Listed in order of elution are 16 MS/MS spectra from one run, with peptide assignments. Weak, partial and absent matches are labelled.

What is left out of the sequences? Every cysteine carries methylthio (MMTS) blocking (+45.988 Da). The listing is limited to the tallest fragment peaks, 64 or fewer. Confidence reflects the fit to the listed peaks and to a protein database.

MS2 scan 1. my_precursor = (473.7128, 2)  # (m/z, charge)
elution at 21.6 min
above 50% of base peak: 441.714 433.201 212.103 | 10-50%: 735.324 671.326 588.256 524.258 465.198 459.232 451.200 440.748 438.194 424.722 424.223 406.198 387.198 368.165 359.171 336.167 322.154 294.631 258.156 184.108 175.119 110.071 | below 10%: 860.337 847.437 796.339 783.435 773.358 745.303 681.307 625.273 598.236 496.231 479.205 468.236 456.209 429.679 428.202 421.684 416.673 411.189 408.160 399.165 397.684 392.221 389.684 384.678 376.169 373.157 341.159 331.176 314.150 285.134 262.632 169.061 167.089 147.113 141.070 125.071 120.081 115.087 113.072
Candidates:
1) (+26)-ANFHEM(ox)R (confidence 60%)
Assigned peaks:
212.103,b2
441.714,precursor-CH4SO(2+)
671.326,y5-CH4SO
184.108,a2
524.258,y4-CH4SO
588.256,y4
451.200,y3
465.198,precursor-NH3(2+)
735.324,y5
387.198,y3-CH4SO
175.119,y1
368.165,y5(2+)
258.156,y2-CH4SO
322.154,y2
110.071,imm. H
294.631,y4(2+)
359.171,b3
336.167,y5-CH4SO(2+)
496.231,b4
262.632,y4-CH4SO(2+)
625.273,b5
468.236,a4
120.081,imm. F
416.673,y6-NH3(2+)
331.176,a3
285.134,int FH
479.205,b4-NH3
341.159,b3-H2O

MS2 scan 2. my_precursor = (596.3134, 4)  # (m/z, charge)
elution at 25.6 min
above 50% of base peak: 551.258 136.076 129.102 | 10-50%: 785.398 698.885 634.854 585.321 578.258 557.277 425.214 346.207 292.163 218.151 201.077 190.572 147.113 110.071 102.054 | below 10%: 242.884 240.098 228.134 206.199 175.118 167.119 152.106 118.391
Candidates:
1) YKHQVEAEQVSRPQQQVQAK with an M+1 precursor (confidence 90%)
Bonds covered: 9 of 19
Assigned peaks:
136.076,imm. Y
129.102,y1-H2O
634.854,y11(2+)
147.113,y1
698.885,y12(2+)
585.321,y10(2+)
218.151,y2
110.071,imm. H
785.398,b6
557.277,b4
102.054,imm. E
346.207,y3
292.163,b2
228.134,int QV

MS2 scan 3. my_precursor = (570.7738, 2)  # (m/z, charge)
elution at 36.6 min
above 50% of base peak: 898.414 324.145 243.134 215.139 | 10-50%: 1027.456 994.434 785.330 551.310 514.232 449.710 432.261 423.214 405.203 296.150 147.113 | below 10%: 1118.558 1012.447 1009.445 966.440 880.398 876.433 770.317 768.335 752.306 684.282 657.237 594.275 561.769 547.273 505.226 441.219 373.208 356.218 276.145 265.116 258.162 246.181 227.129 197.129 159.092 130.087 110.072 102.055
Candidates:
1) LEITDSSPEK with a sodium ion in place of a proton (+21.982 Da); the site is not settled (confidence 90%)
Assigned peaks:
243.134,b2
898.414,y8
215.139,a2
785.330,y7
1027.456,y9
147.113,y1
994.434,b9
449.710,y8(2+)
514.232,y9(2+)
130.087,y1-NH3
684.282,y6
561.769,precursor-H2O(2+)
768.335,b7
880.398,y8-H2O
966.440,a9
1009.445,y9-H2O
373.208,y3
594.275,b5
505.226,y9-H2O(2+)
547.273,y5
356.218,b3
102.055,imm. E

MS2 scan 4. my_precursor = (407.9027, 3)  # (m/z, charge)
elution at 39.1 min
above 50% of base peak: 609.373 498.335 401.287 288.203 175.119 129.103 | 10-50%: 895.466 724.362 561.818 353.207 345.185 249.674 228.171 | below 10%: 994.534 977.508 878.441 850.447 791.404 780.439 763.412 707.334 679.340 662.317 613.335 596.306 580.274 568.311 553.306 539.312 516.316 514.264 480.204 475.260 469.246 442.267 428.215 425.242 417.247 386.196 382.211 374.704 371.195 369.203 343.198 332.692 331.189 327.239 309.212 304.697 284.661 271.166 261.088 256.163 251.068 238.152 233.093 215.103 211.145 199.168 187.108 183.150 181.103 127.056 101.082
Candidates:
1) VKVDGN(-nh3)QPLIR (confidence 45%)
2) VKVDGNQ(-nh3)PLIR (confidence 45%)
Assigned peaks, taking the likeliest candidate:
609.373,y5-NH3
401.287,y3
175.119,y1
498.335,y4
288.203,y2
228.171,b2
561.818,y10(2+)
895.466,y8
724.362,b7
249.674,y4(2+)
215.103,int VD
553.306,y10-NH3(2+)
780.439,y7
382.211,y7-NH3(2+)
327.239,b3
442.267,b4
878.441,y8-NH3
596.306,b6
211.145,b2-NH3
187.108,int VD-CO
343.198,int KVD
707.334,b7-NH3
994.534,y9
763.412,y7-NH3
977.508,y9-NH3
425.242,b4-NH3
568.311,a6

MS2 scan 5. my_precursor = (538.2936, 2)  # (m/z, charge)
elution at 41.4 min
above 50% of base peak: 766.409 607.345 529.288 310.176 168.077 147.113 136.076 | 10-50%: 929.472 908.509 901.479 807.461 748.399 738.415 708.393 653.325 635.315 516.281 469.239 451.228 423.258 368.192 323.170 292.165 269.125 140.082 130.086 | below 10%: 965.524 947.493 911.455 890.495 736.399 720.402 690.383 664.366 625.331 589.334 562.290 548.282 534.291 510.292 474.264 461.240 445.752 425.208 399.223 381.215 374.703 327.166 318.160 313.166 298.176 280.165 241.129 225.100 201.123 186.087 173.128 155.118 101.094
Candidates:
1) QGT(-h2o)VTPSLYK (confidence 85%)
Error: +1.6 ppm
Bonds covered: 9 of 9
Assigned peaks:
310.176,y2
766.409,b8
136.076,imm. Y
147.113,y1
607.345,y5
529.288,precursor-H2O(2+)
168.077,b2-H2O
653.325,b7
708.393,y6
451.228,b5-H2O
929.472,b9
738.415,a8
130.086,y1-NH3
635.315,b7-H2O
469.239,b5
748.399,b8-H2O
269.125,b3
368.192,b4
807.461,y7
292.165,y2-H2O
423.258,y3
901.479,a9
510.292,y4
298.176,int VTP
445.752,y8(2+)
280.165,int VTP-H2O
461.240,int PSLY
911.455,b9-H2O
625.331,a7
201.123,int VT
690.383,y6-H2O
173.128,int VT-CO
589.334,y5-H2O
399.223,int TPSL
241.129,a3
474.264,y9(2+)
186.087,b2
890.495,y8
381.215,int T(-h2o)VTP
548.282,b6-H2O

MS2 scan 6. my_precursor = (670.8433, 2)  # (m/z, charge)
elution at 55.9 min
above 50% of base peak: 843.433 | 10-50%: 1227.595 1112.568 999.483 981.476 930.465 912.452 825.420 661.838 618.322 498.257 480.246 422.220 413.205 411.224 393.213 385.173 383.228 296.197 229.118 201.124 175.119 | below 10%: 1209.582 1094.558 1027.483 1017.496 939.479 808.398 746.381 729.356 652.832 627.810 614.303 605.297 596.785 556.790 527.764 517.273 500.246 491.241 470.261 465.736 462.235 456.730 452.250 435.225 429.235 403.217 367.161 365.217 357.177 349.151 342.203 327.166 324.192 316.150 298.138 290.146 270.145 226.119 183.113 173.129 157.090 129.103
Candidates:
1) LDLS(-h2o)SPQTNLDR (confidence 70%)
2) LDLSS(-h2o)PQTNLDR (confidence 15%)
Assigned peaks, taking the likeliest candidate:
843.433,y7
930.465,y8
229.118,b2
825.420,y7-H2O
999.483,y9
422.220,y7(2+)
981.476,y9-H2O
201.124,a2
411.224,b4
383.228,a4
175.119,y1
618.322,y5
912.452,y8-H2O
480.246,b5-H2O
1112.568,y10
661.838,precursor-H2O(2+)
393.213,b4-H2O
498.257,b5
385.173,int DLS(-h2o)S
1227.595,y11
342.203,b3
556.790,y10(2+)
324.192,b3-H2O
614.303,y11(2+)
517.273,y4
226.119,int PQ
290.146,y2
298.138,int DLS(-h2o)
456.730,y8-H2O(2+)
746.381,y6
270.145,int LS(-h2o)S
729.356,y6-NH3
183.113,int LS(-h2o)
470.261,a5
491.241,y9-H2O(2+)
465.736,y8(2+)
500.246,y9(2+)
605.297,y11-H2O(2+)
1094.558,y10-H2O
327.166,int PQT
1209.582,y11-H2O

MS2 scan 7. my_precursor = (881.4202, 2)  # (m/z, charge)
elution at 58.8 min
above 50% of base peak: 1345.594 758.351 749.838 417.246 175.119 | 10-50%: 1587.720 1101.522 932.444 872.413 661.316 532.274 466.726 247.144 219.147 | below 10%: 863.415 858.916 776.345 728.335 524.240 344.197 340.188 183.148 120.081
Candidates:
1) VFPIEQ(deam)DRDEDLER (confidence 95%)
Error: +2.3 ppm
Bonds covered: 9 of 13
Assigned peaks:
417.246,y3
758.351,y12(2+)
749.838,y12-NH3(2+)
1345.594,b11
175.119,y1
466.726,y7(2+)
872.413,precursor-H2O(2+)
661.316,y5
1101.522,b9
219.147,a2
1587.720,b13
932.444,y7
247.144,b2
532.274,y4
524.240,y8(2+)
776.345,y6
120.081,imm. F
340.188,int PIE
344.197,b3

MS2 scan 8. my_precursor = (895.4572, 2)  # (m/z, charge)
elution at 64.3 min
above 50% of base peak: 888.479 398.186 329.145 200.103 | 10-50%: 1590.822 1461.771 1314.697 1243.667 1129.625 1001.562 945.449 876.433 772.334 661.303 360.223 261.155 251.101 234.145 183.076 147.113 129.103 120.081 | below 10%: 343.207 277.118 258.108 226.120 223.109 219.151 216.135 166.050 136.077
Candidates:
1) AQEFANQLANTEIVNK (confidence 99%)
Error: -0.4 ppm
Bonds covered: 10 of 15
Cleavage: one end was not made by the enzyme
Assigned peaks:
200.103,b2
329.145,b3
888.479,y8
261.155,y2
1001.562,y9
1243.667,y11
1314.697,y12
360.223,y3
1461.771,y13
183.076,b2-NH3
1129.625,y10
1590.822,y14
129.103,y1-H2O
120.081,imm. F
772.334,b7-NH3
147.113,y1
277.118,int EF
258.108,int QE

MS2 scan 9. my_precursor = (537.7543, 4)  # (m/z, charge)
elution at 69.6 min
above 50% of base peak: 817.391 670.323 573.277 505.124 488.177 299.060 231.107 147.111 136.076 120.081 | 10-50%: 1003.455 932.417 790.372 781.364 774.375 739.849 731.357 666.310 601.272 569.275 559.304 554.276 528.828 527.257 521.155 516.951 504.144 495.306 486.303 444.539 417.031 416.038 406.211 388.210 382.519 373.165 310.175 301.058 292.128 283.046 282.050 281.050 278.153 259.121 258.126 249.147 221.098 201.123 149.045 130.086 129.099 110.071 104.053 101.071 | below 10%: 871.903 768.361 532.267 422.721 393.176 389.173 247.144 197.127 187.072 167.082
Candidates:
1) QFD(-h2o)DIPRPGHADFTYQMK (confidence 45%)
2) QFDD(-h2o)IPRPGHADFTYQMK (confidence 45%)
Assigned peaks, taking the likeliest candidate:
488.177,b4
120.081,imm. F
136.076,imm. Y
670.323,y5
573.277,b10(2+)
147.111,y1
817.391,y6
932.417,y7
444.539,b12(3+)
569.275,y4
278.153,y2
666.310,b12(2+)
110.071,imm. H
774.375,y13(2+)
130.086,y1-NH3
104.053,imm. M
1003.455,y8
101.071,a1
258.126,b2-H2O
790.372,b14(2+)
406.211,y3
382.519,b10(3+)
781.364,b14-H2O(2+)
292.128,int YQ
554.276,y14(3+)
739.849,b13(2+)
871.903,b15(2+)
393.176,int TYQ
187.072,int AD

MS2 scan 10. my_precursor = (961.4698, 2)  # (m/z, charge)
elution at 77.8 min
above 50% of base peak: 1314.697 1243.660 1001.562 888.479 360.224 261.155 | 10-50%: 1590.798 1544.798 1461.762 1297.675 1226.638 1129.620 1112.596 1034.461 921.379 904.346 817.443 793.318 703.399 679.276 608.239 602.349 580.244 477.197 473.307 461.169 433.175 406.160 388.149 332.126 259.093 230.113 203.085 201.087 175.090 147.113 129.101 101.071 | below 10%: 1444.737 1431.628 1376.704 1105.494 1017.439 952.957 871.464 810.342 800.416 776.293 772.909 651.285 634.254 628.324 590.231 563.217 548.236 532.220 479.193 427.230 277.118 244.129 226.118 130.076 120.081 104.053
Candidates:
1) MAQ(deam)EFANQLANTEIVNK (confidence 99%)
Error: -0.0 ppm
Bonds covered: 15 of 16
Assigned peaks:
888.479,y8
261.155,y2
360.224,y3
1243.660,y11
1314.697,y12
1001.562,y9
1461.762,y13
817.443,y7
1129.620,y10
203.085,b2
461.169,b4
473.307,y4
332.126,b3
703.399,y6
175.090,a2
921.379,b8
259.093,int Q(deam)E
602.349,y5
1034.461,b9
1590.798,y14
147.113,y1
1112.596,y10-NH3
608.239,b5
679.276,b6
477.197,int AQ(deam)EF
580.244,a5
129.101,y1-H2O
1297.675,y12-NH3
793.318,b7
1226.638,y11-NH3
904.346,b8-NH3
101.071,imm. Q
388.149,int Q(deam)EF-H2O
433.175,a4
201.087,int AQ(deam)
406.160,int Q(deam)EF
244.129,y2-NH3
1017.439,b9-NH3
120.081,imm. F
590.231,b5-H2O
1105.494,b10
104.053,imm. M
1444.737,y13-NH3
776.293,b7-NH3
952.957,precursor-NH3(2+)
800.416,y7-NH3
427.230,int ANQL
277.118,int EF
1431.628,b13-H2O

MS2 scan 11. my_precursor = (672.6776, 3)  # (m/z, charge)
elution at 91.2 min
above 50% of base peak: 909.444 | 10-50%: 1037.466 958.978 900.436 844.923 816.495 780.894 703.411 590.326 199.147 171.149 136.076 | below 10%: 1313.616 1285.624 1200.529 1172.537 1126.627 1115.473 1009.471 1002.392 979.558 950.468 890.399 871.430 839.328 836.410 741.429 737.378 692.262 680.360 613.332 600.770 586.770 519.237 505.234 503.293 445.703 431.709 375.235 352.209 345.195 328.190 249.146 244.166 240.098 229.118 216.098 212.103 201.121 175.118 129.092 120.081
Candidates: not identified

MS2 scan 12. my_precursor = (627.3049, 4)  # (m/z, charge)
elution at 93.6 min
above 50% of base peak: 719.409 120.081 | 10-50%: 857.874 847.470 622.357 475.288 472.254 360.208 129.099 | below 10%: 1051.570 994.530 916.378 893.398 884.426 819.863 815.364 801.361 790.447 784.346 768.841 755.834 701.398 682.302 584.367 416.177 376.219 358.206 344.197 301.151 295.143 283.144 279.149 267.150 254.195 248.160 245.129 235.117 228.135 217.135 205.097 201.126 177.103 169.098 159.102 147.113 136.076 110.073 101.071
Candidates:
1) KGDDFTHDKDFFGFGAPFVQTK with an M+2 precursor (confidence 99%)
Bonds covered: 13 of 21
Assigned peaks:
719.409,y6
120.081,imm. F
360.208,y6(2+)
622.357,y5
847.470,y8
475.288,y4
857.874,b15(2+)
472.254,int PFVQ
755.834,b13(2+)
376.219,y3
217.135,int PF-CO
245.129,int PF
177.103,int FG-CO
205.097,int FG
893.398,b16(2+)
358.206,y3-H2O
790.447,y7
801.361,b7
344.197,int PFV
248.160,y2
416.177,b4
701.398,y6-H2O
916.378,b8
147.113,y1
110.073,imm. H
101.071,imm. Q
994.530,y9
301.151,b3
267.150,int FF-CO
228.135,int VQ
169.098,b2-NH3
295.143,int FF
283.144,b3-H2O

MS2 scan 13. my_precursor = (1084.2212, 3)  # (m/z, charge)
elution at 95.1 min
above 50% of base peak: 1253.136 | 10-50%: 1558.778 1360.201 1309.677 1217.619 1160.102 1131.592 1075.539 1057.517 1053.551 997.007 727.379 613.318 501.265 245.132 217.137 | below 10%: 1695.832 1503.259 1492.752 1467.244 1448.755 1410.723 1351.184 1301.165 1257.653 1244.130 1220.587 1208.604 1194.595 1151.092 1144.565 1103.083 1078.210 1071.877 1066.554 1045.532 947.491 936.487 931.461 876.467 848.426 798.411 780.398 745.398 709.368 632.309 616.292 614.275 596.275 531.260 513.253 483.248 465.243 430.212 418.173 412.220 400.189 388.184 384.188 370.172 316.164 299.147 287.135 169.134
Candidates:
1) LMANTTIADGGVLPSIHPQLYPSKEDPSQAV with an M+1 precursor (confidence 99%)
Bonds covered: 18 of 30
Assigned peaks:
1253.136,y24(2+)
1217.619,y23(2+)
997.007,y18(2+)
1160.102,y22(2+)
1309.677,y25(2+)
501.265,y5
1360.201,y26(2+)
1053.551,y19(2+)
245.132,b2
1558.778,y14
1057.517,y10
217.137,a2
727.379,b7-H2O
1131.592,y21(2+)
1410.723,y27(2+)
632.309,b6
531.260,b5
430.212,b4
1078.210,precursor-NH3(3+)
1103.083,y20(2+)
513.253,b5-H2O
1244.130,y24-H2O(2+)
616.292,y6
745.398,b7
1503.259,y29(2+)
287.135,int ANT
1220.587,y11
1467.244,b28(2+)
798.411,b8-H2O
931.461,b9
384.188,int PSQA
1208.604,y23-H2O(2+)
1695.832,y15
848.426,y15(2+)
1351.184,y26-H2O(2+)
418.173,int MANT
1144.565,b12
1151.092,y22-H2O(2+)
1257.653,b13
1301.165,y25-NH3(2+)
388.184,int ANTT

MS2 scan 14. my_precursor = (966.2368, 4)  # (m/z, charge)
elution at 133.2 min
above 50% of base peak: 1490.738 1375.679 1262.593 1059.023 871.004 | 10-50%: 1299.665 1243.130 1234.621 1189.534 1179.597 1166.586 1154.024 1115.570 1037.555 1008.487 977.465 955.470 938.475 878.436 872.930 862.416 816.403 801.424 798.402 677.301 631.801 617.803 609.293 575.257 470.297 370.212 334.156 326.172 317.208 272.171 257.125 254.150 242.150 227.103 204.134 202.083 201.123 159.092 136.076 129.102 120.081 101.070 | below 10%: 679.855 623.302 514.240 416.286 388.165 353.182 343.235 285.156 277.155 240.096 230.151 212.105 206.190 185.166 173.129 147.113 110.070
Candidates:
1) DQNRYPGFNGLIQQIYFSTKPGVFLDSEDDVIGK with an M+1 precursor (confidence 90%)
Bonds covered: 14 of 33
Assigned peaks:
1059.023,y19(2+)
1490.738,y14
1262.593,b11
1375.679,b12
1115.570,y20(2+)
1179.597,y21(2+)
677.301,b5
575.257,b10(2+)
1234.621,b21(2+)
631.801,b11(2+)
129.102,y1-H2O
370.212,int IQQ
816.403,b14(2+)
204.134,y2
254.150,int PGV
120.081,imm. F
862.416,y8
242.150,int IQ
101.070,imm. Q
257.125,int QQ
136.076,imm. Y
514.240,b4
285.156,int NGL
147.113,y1
277.155,int IY
416.286,y4
230.151,int TK

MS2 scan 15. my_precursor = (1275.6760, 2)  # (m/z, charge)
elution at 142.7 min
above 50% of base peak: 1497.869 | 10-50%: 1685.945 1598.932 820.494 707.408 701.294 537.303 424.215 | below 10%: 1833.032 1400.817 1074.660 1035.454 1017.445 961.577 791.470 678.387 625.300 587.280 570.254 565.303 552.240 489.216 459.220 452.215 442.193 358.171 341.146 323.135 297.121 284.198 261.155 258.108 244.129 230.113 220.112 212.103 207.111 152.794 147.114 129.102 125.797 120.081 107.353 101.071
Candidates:
1) QTQTQMFSTPPQ(deam)QLILGIIYNK (confidence 45%)
2) QTQTQMFSTPPQQ(deam)LILGIIYNK (confidence 45%)
Assigned peaks, taking the likeliest candidate:
1497.869,y13
537.303,y4
701.294,b6-NH3
1685.945,y15
707.408,y6
1598.932,y14
424.215,y3
820.494,y7
570.254,b5-NH3
1035.454,b9-H2O
1400.817,y12
459.220,b4
678.387,int PPQ(deam)QLI
587.280,b5
261.155,y2
230.113,b2
442.193,b4-NH3
358.171,b3
341.146,b3-NH3
1833.032,y16
101.071,a1
120.081,imm. F
489.216,int QTQM
452.215,int PPQ(deam)Q
258.108,int Q(deam)Q
147.114,y1
244.129,y2-NH3
129.102,y1-H2O
284.198,int ILG
212.103,b2-H2O

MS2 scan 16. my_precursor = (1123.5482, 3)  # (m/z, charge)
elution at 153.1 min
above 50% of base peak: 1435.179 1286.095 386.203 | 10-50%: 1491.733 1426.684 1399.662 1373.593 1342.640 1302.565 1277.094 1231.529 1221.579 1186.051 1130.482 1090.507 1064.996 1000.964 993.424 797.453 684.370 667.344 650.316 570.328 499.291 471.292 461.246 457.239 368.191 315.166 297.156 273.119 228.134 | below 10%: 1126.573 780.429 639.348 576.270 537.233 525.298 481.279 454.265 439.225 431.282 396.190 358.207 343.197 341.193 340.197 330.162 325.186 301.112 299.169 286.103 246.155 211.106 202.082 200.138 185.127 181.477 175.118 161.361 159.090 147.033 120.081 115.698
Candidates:
1) LNSAIANLEAEIQSLADQLAATHSSQDDNTAR with an M+1 precursor (confidence 99%)
Bonds covered: 21 of 31
Assigned peaks:
1435.179,y27(2+)
1286.095,y24(2+)
386.203,b4
1221.579,y23(2+)
1399.662,y26(2+)
368.191,b4-H2O
1342.640,y25(2+)
1064.996,y20(2+)
1491.733,y28(2+)
1186.051,y22(2+)
228.134,b2
315.166,b3
1302.565,y12
797.453,b8
499.291,b5
1130.482,y10
1373.593,y13
1231.529,y11
667.344,b7-NH3
1000.964,y19(2+)
471.292,a5
684.370,b7
993.424,y9
273.119,int NSA
570.328,b6
297.156,b3-H2O
461.246,y4
1277.094,y24-H2O(2+)
481.279,b5-H2O
780.429,b8-NH3
576.270,y5
358.207,a4
202.082,int NS
1126.573,b11
175.118,y1
200.138,a2
343.197,int SAIA
211.106,b2-NH3
299.169,int IAN
185.127,int AI
246.155,y2

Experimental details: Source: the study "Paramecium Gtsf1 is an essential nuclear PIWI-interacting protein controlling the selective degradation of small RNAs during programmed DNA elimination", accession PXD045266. Material from Paramecium triaurelia was analysed. The study asks how germline-specific scnRNAs are selected during programmed DNA elimination in Paramecium and identifies Gtsf1 as a Ptiwi09 partner. For the proteomics, 3xFLAG-Ptiwi09-expressing cells and non-transformed control cells near the onset of autogamy were used for anti-FLAG immunoprecipitation. Co-purified proteins were compared by label-free MS: four Ptiwi09 IP replicates against two control IP replicates. Experimental condition: strain: 51; material: whole cells; time: about 1.5 h before onset of autogamy; extract: anti-FLAG immunoprecipitation. Proteins were proteolysed with trypsin. Instrument: LTQ Orbitrap Elite.